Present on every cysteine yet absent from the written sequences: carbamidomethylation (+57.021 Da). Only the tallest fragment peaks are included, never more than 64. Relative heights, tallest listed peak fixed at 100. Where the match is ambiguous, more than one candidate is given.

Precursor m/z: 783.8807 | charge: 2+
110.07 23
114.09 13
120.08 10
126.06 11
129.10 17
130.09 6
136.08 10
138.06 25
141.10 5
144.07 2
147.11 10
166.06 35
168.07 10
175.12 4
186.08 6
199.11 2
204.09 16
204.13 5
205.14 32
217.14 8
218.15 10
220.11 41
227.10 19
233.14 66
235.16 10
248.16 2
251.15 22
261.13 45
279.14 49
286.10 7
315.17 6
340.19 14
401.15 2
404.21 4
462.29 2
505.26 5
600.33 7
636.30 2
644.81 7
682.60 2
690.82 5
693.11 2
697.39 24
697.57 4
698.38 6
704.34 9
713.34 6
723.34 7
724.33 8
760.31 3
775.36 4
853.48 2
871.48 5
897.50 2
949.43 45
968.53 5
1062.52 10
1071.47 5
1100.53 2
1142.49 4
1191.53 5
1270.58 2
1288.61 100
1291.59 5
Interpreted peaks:
H immonium: 110.07
a1: 114.09
y1-H2O: 129.10
y1-NH3: 130.09
y1: 147.11
int(PE-CO): 199.11
y2: 218.15
int(PE): 227.10
a2: 251.15
b2-H2O: 261.13
b2: 279.14
int(PEI): 340.19
y5: 505.26
y6: 636.30
y12^2: 644.81
y13-H2O^2: 704.34
y13^2: 713.34
y7: 723.34
p-NH3^2: 775.36
y9: 949.43
y10: 1062.52
y12: 1288.61
What it could be:
- [Acetyl]-VHPEIPESMSAEAK (prob. 0.99)
Theoretical neutral mass: 1565.7396 Da; Mass error: +4.6 ppm; Share of listed intensity explained: 50%; Backbone bonds with an ion: 9 of 13; Protein: Mitogen-activated protein kinase kinase kinase 5 (MAP3K5, Q99683); Organism: Homo sapiens; Neutral mass: 1565.747 Da; Order not shown by the fragments: P3-E4, P6-E7, S10-E12

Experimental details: Sample origin: Homo sapiens. The digest was prepared with trypsin. Tandem mass spectra were obtained by HCD.